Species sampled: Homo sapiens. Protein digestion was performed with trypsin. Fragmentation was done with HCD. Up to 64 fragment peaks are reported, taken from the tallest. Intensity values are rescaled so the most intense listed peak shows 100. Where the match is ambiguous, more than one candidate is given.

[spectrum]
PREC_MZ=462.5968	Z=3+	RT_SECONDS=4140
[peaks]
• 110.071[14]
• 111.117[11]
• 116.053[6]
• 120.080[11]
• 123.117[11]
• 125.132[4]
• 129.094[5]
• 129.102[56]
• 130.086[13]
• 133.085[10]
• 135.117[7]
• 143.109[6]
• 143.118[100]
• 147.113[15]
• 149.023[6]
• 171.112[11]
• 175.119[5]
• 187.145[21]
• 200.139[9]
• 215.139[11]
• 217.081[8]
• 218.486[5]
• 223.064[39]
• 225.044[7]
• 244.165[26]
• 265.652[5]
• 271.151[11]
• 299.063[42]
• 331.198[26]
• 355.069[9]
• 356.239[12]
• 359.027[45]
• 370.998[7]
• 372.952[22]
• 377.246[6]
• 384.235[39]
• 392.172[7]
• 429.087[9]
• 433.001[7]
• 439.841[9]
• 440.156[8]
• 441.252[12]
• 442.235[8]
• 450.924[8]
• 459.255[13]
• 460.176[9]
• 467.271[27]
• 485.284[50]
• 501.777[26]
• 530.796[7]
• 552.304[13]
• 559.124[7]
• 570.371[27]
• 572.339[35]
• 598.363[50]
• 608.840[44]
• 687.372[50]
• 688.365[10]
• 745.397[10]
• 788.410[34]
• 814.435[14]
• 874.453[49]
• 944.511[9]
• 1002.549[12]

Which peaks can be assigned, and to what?
147.113 [y1 +K] | 244.165 [y2 +P] | 331.198 [y3 +S] | 459.255 [y4 +Q] | 572.339 [y5 +L] | 687.372 [y6 +D] | 788.410 [y7 +T] | 1002.549 [y9 +TL] | 501.777 [y9++] | 271.151 [b2 +RN] | 384.235 [b3 +L] | 485.284 [b4 +T] | 598.363 [b5 +L] | 814.435 [b7 +TD] | 129.102 [y1-H2O] | 130.086 [y1-NH3] | 442.235 [y4-NH3] | 467.271 [b4-H2O] | 356.239 [a3] | 570.371 [a5]

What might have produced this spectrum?
RNLTLTDLQSPK
Assignment confidence: confident, 99%